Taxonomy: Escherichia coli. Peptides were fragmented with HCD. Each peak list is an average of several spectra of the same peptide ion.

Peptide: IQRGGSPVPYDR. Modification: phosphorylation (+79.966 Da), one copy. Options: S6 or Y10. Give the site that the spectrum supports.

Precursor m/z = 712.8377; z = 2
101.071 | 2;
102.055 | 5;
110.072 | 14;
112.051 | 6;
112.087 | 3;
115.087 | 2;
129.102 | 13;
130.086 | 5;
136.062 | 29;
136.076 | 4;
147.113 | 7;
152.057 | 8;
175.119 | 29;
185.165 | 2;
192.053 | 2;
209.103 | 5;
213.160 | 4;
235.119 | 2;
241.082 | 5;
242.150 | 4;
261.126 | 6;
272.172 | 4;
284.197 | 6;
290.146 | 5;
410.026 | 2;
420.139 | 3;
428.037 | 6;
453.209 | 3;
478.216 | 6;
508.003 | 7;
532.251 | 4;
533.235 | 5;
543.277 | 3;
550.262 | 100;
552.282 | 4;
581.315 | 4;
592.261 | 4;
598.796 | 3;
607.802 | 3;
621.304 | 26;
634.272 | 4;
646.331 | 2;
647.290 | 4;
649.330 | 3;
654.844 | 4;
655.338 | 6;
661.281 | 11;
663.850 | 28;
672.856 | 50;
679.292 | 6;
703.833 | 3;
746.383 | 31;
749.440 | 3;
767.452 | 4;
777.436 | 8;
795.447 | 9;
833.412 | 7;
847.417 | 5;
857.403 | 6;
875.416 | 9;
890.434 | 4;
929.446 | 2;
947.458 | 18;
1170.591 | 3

IQRGGS[Phospho]PVPYDR, modified at S6. The evidence from y4 at 550.262, y6 at 746.383 and b8 at 875.416 fits S6 and not Y10.

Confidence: near certain
Marked peaks: 101.07 imm(Q), 112.09 imm(R-NH3), 136.08 imm(Y), 175.12 y1, 242.15 b2, 261.13 int PY, 290.15 y2, 453.21 y3, 532.25 y4-H2O, 533.24 y4-NH3, 543.28 y10-H3PO4(2+), 550.26 y4, 581.32 b6-H3PO4, 592.26 y10(2+), 647.29 y11-H2O(2+), 649.33 y5, 661.28 b6-H2O, 663.85 p-H3PO4(2+), 679.29 b6, 703.83 p-H2O(2+), 746.38 y6, 777.44 b8-H3PO4, 847.42 a8, 857.40 b8-H2O, 875.42 b8, 929.45 y9-H3PO4